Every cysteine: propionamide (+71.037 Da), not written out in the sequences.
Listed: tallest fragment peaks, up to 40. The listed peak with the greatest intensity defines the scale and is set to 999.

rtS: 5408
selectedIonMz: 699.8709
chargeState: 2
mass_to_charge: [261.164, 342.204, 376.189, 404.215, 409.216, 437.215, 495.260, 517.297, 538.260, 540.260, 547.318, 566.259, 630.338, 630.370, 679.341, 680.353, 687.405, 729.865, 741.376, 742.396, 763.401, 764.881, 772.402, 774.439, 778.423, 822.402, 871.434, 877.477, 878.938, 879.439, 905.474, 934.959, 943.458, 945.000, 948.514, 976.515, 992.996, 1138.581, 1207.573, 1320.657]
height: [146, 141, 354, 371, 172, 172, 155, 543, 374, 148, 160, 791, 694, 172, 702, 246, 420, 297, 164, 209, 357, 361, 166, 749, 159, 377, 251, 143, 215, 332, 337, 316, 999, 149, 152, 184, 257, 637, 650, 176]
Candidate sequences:
1. FIDFIDTCLIK: probable
Mods: only the fixed ones | Theoretical neutral mass: 1397.7265 Da | Precursor mass error: +0.6 ppm | Bonds covered: 4 of 10 | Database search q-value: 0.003 | From protein: Misshapen-like kinase 1 (MINK1, Q8N4C8) | Location: 262-272 | Order taken from the database: F1-I2, F4-I5, D6-T7, C8-K11
Annotation:
mz,ion
261.16,b2
376.19,b3
547.32,y4
630.37,y5-H2O
763.40,y6
1138.58,y9

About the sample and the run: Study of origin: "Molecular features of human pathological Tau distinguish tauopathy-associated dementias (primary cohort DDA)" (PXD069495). The sample comes from Homo sapiens. Experimental condition: material: cerebral cortex; clinical group: chronic traumatic encephalopathy; extract: sarkosyl-insoluble fraction. Peptides were generated by digestion with trypsin. Measured on timsTOF Pro.